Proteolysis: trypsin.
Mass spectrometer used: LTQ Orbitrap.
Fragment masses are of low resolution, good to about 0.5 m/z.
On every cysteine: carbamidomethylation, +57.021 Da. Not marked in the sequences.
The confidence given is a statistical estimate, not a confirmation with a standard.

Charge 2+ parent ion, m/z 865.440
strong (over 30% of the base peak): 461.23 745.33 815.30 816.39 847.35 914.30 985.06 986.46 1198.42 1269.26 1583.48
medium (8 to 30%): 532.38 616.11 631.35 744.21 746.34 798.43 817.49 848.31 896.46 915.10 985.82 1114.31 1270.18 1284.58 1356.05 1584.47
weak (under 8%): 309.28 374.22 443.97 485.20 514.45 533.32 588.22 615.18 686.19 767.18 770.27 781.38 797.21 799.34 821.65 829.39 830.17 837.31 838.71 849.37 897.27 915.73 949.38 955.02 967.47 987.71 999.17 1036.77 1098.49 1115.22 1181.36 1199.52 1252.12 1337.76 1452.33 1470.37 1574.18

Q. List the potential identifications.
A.
- [-17.0265]-QCSSGLQAVANVASNIK - 99%

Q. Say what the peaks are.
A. 374.22 y3, 461.23 y4, 532.38 y5, 533.32 y5 isotope, 588.22 a6, 616.11 b6, 631.35 y6, 686.19 y14(2+), 744.21 b7, 745.33 y7, 746.34 y7 isotope, 797.21 b8-18, 798.43 y8-18, 815.30 b8, 816.39 y8, 817.49 y8 isotope, 896.46 b9-18, 914.30 b9, 915.10 b9 isotope, 967.47 b10-18, 985.06 b10, 986.46 y10, 1114.31 y11, 1115.22 y11 isotope, 1181.36 b12-17, 1198.42 b12, 1199.52 b12 isotope, 1269.26 b13, 1270.18 b13 isotope, 1284.58 y13, 1470.37 b15, 1583.48 b16, 1584.47 b16 isotope

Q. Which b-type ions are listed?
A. b6, b7, b8, b9, b10, b12, b13, b15 and b16.

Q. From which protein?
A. acetyl-CoA C-acyltransferase (Os10g0457600, A3C5F4), residues 136 to 152.